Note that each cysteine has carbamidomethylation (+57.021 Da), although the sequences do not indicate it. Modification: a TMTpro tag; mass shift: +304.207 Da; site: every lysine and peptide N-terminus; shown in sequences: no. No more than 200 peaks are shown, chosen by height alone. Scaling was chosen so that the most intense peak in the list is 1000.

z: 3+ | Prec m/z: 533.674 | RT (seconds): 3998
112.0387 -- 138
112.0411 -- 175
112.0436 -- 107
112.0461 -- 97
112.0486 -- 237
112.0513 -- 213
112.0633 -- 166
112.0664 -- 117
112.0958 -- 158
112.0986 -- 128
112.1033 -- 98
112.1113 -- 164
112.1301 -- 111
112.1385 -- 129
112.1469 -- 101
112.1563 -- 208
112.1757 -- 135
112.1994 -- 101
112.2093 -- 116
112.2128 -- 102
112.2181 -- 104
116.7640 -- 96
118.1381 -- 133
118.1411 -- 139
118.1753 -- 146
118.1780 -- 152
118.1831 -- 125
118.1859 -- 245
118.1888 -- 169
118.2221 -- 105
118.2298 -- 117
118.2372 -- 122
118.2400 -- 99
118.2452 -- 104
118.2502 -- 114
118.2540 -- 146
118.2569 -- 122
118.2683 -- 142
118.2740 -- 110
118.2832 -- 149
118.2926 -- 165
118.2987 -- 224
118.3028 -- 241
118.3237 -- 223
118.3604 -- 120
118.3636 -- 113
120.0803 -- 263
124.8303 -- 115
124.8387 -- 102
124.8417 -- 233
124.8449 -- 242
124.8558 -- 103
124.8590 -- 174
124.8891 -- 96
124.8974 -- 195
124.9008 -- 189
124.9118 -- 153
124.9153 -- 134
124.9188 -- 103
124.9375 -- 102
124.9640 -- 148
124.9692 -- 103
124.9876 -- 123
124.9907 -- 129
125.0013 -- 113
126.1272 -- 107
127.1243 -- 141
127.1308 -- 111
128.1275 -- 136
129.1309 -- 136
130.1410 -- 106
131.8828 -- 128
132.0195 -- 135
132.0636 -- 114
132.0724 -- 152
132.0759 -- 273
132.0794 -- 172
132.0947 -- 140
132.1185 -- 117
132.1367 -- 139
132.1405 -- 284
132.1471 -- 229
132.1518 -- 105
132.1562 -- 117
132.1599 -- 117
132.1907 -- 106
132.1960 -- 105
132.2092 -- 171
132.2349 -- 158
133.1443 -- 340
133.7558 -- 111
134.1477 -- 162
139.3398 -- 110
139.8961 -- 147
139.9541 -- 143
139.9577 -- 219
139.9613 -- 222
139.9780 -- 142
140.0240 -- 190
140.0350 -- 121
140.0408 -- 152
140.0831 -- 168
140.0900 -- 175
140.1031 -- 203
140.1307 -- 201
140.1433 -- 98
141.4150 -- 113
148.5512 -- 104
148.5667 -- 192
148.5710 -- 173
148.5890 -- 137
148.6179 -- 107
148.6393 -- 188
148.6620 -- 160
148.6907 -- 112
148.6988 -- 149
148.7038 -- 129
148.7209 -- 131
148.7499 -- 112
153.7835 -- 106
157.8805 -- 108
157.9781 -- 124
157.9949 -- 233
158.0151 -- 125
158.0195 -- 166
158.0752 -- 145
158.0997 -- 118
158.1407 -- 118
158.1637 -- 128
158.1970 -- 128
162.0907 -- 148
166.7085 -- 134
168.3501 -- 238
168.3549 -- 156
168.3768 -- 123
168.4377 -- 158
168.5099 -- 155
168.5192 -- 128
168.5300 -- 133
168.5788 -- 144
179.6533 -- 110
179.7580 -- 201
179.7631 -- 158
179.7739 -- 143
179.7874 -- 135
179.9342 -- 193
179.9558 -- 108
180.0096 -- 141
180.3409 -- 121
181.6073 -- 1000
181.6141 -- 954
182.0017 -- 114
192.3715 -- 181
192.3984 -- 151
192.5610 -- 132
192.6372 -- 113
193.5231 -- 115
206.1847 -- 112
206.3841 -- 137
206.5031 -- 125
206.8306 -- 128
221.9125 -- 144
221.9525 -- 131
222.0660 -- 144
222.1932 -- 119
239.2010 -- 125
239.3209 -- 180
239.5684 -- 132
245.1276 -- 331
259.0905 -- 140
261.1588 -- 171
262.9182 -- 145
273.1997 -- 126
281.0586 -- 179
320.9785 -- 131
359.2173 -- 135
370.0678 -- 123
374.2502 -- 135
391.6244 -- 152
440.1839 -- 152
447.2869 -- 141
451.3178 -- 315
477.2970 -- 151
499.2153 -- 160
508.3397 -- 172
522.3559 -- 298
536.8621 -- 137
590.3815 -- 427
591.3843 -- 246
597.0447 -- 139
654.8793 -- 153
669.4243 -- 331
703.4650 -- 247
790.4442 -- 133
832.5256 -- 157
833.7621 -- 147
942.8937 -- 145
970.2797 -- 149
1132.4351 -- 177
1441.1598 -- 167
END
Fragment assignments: y1 +K at 451.3178; y2 +A at 522.3559; y3 +F at 669.4243; b2 +TA at 477.2970; b3 +L at 590.3815; b4 +L at 703.4650; imm. F at 120.0803; reporter ion at 126.1272; reporter ion at 127.1243; reporter ion at 127.1308; reporter ion at 128.1275; reporter ion at 129.1309; reporter ion at 130.1410; reporter ion at 132.1367; reporter ion at 132.1405; reporter ion at 132.1471; reporter ion at 132.1518; reporter ion at 133.1443; reporter ion at 134.1477; b3 iso1 at 591.3843
Top hit: TALLQVFAK (confidence 90%)
Modified residues: only the fixed ones
Cleavages seen: 6 of 8
Protein match: Rho-related GTP-binding protein RhoN (RND2, P52198)
Location: 21-29
Measured neutral mass: 1598.000 Da

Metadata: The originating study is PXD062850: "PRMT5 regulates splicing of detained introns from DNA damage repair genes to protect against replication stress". The analysed material came from Homo sapiens. The proteins underwent trypsin digestion. Mass spectrometer: Orbitrap Eclipse. Fragmentation method: HCD.